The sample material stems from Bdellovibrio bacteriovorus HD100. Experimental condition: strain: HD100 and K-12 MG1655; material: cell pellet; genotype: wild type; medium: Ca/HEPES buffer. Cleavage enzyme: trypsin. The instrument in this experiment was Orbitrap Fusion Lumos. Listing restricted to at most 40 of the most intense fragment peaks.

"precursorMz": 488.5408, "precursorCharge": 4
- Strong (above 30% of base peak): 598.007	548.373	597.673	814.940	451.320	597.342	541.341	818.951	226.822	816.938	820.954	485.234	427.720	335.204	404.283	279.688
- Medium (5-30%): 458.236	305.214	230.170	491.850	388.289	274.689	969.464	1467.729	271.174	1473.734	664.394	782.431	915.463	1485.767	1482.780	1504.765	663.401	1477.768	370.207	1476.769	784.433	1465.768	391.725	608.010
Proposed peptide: [+304.2071]-YRDDDK[+304.2071]VK[+304.2071] - 0.99
Modifications: a TMTpro tag on the N-terminus, a TMTpro tag on K6 and a TMTpro tag on K8 | Chemical formula: C68[13C]21H146N16[15N]6O25 | Precursor mass error: -0.8 ppm | Explained intensity: 18% | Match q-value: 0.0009 | Protein match: Signal peptide peptidase (sppA, Q6MP04) | Position in protein: 65-72
Assigned peaks:
- y1, 451.320
- y3^2+, 491.850
- y6^2+, 664.394
- b3^2+, 370.207
- b4^2+, 427.720
- b5, 969.464
- b5^2+, 485.234
- cleaved tag, 305.214